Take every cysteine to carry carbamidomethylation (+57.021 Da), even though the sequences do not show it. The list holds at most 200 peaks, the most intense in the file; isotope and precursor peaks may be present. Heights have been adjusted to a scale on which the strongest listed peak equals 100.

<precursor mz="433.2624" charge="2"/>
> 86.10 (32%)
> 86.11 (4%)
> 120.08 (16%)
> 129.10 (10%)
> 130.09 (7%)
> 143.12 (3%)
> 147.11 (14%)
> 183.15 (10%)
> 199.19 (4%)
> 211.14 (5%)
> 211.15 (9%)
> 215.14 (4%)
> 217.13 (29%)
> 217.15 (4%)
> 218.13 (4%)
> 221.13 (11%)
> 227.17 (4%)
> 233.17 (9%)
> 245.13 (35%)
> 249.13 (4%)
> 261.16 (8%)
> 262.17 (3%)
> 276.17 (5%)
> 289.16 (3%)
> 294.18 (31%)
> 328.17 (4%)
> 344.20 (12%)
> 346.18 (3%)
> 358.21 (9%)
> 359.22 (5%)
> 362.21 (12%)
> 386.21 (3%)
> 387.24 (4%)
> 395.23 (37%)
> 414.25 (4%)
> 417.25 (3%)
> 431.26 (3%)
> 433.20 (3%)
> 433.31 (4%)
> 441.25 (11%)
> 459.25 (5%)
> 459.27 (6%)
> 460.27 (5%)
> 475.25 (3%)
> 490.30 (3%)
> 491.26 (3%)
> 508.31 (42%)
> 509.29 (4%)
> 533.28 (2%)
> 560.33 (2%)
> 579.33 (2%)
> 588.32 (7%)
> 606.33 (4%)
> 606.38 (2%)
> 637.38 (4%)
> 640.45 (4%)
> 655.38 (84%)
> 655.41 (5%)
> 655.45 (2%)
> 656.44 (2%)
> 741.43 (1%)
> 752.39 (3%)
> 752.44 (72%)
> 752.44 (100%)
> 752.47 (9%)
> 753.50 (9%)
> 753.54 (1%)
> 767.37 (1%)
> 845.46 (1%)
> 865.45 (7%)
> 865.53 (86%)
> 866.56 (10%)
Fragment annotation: [(865.53, "precursor"), (655.38, "y5"), (752.44, "y6"), (508.31, "y4"), (395.23, "y3"), (245.13, "int. PF"), (86.10, "L/I immonium"), (294.18, "y2"), (217.13, "int. PF-28"), (120.08, "F immonium"), (147.11, "y1"), (183.15, "a2"), (129.10, "y1-18"), (233.17, "int. FI-28"), (358.21, "b3"), (261.16, "int. FI"), (276.17, "y2-18"), (637.38, "y5-18"), (215.14, "int. IT"), (606.33, "int. PFITF"), (262.17, "int. FI isotope"), (490.30, "y4-18")]
Suggested sequence: LPFITFK [0.98]
Mods: none | Bond coverage: 6 of 6 | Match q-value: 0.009 | Neutral mass: 864.510 Da

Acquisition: The biological material was derived from Schistosoma haematobium. First in-depth proteomic characterisation of Schistosoma haematobium extracts that interact with the host: adult excretory/secretory products, adult tegument, egg excretory/secretory products and soluble egg antigens. Adult ES, tegument and egg ES were fractionated by OFFGEL electrophoresis into 24 fractions per replicate, while soluble egg antigen samples were digested in solution; numbers of replicates differ between extracts. The digestion used trypsin. Run on TripleTOF 5600.